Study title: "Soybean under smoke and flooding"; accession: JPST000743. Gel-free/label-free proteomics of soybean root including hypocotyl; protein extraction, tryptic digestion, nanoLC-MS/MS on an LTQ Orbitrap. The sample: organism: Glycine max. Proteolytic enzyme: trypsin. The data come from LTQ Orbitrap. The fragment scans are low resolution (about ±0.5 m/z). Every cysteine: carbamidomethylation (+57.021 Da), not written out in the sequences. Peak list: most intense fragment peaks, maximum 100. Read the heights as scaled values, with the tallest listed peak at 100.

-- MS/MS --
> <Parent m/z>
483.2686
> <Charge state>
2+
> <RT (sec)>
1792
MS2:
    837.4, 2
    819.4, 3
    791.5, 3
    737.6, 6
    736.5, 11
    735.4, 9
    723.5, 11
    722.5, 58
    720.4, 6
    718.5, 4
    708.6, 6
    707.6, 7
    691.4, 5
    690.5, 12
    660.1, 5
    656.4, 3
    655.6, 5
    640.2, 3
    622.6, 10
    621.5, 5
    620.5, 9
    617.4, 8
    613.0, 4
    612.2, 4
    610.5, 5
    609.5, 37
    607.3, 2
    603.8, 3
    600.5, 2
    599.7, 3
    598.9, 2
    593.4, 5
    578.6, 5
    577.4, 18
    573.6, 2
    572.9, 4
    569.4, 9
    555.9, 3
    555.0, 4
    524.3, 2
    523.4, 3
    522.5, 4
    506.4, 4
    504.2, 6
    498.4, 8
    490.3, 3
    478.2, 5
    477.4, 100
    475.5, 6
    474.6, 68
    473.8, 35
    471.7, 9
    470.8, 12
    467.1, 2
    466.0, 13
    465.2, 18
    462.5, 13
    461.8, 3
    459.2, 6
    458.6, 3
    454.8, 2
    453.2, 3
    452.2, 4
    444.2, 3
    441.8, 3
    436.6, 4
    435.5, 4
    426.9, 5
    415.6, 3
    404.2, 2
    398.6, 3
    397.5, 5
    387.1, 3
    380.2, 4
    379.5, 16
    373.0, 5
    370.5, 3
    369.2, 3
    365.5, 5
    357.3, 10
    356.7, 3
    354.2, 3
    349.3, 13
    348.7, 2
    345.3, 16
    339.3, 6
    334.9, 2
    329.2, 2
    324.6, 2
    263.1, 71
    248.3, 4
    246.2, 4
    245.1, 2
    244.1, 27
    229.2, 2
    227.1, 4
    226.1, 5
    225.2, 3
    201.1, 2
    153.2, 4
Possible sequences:
* DQLFITTK, probability 0.99
Elemental formula: C44H72N10O14
Calculated mass: 964.5229 Da
Mass error: -0.3 ppm
Share of listed intensity explained: 32%
Backbone bonds with an ion: 5 of 7
Measured neutral mass: 964.523 Da
Identified fragments: b2-H2O (226.1), b2 (244.1), y2 (248.3), b3-H2O (339.3), y3 (349.3), b3 (357.3), y4 (462.5), p-H2O 2+ (474.6), b4 (504.2), y5 (609.5), y5 13C (610.5), b5 (617.4), a6 (690.5), b6 (718.5), y6 (722.5), y6 13C (723.5)